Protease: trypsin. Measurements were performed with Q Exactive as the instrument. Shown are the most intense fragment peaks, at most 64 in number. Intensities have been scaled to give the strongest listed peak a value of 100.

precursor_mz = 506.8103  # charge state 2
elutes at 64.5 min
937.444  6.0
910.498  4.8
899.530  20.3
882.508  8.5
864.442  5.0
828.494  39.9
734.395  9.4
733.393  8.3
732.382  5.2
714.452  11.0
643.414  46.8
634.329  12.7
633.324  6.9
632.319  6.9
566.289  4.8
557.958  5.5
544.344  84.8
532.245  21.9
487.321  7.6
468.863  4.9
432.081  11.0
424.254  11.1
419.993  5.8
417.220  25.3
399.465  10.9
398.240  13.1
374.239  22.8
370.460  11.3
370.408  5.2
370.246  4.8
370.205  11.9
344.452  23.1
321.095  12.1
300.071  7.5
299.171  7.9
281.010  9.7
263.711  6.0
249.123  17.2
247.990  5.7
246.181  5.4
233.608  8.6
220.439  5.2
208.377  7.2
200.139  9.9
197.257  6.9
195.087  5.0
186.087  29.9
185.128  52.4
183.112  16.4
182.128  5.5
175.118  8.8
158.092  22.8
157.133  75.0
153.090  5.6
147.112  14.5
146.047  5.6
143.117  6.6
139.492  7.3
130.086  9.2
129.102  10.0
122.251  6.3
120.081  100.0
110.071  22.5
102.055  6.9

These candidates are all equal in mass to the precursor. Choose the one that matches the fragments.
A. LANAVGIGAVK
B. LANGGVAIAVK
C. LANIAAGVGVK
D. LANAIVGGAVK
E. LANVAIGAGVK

Option: A; peptide: LANAVGIGAVK.

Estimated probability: 0.99
Interpreted peaks:
129.102,y1-H2O+
130.086,y1-NH3+
147.112,y1+
157.133,a2+
158.092,internal-AN-CO
185.128,b2+
186.087,internal-AN
246.181,y2+
299.171,b3+
370.205,b4+
374.239,y4+
487.321,y5+
544.344,y6+
643.414,y7+
714.452,y8+
828.494,y9+
882.508,y10-NH3+
899.530,y10+